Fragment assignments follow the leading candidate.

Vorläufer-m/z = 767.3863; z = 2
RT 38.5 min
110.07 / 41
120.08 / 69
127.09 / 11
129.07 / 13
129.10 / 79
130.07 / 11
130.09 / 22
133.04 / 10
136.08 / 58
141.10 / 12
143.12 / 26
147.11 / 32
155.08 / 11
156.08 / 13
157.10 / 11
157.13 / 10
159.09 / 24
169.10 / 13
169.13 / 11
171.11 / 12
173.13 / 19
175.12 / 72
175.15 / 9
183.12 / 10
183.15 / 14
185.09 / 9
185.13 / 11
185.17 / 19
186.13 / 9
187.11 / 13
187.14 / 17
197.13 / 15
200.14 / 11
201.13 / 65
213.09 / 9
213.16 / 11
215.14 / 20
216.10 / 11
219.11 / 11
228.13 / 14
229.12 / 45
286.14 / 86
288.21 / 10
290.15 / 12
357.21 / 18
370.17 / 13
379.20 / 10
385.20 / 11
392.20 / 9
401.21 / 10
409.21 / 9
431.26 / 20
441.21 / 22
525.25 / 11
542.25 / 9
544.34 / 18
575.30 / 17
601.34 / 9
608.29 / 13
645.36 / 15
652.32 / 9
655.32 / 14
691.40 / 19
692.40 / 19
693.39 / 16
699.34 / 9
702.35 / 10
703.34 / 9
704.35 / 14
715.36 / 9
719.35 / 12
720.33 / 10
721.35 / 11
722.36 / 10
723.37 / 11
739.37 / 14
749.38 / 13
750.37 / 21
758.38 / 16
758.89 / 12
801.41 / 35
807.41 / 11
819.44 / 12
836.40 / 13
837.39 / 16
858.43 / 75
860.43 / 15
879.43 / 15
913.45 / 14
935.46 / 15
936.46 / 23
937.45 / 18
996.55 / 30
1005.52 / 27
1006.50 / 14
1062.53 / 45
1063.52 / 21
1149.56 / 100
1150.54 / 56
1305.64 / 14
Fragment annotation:
  120.08 imm. F
  175.12 y1+
  201.13 a2+
  229.12 b2+
  286.14 b3+
  290.15 y2+
  357.21 a4+
  385.20 b4+
  392.20 y7-H2O++
  401.21 y7++
  704.35 y6+
  758.38 parent-H2O++
  801.41 y7+
  858.43 y8+
  1005.52 y9+
  1062.53 y10+
  1149.56 y11+
  1305.64 y13+
Top candidate: DIGVSGFGPETAIDR
Probability correct: 99%
Next best: none in contention
Mods: none
Elemental formula: C66H104N18O24
Monoisotopic mass: 1532.7471 Da
Mass error: +7.1 ppm
Bond coverage: 10 of 14
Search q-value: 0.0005
From protein: Low-density lipoprotein receptor-related protein 2 (LRP2, P98164)
Position in protein: 4488-4502
Organism: Homo sapiens
Observed mass: 1532.758 Da
Termini: one end was not made by the enzyme

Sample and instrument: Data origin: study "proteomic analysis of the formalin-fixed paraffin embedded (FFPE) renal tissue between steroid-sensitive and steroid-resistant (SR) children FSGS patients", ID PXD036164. The sample material stems from Homo sapiens. Sample conditions: material: kidney biopsy, formalin-fixed paraffin-embedded; clinical group: focal segmental glomerulosclerosis (children). The proteins underwent trypsin digestion. Tandem mass spectra were obtained on Q Exactive HF by means of HCD fragmentation.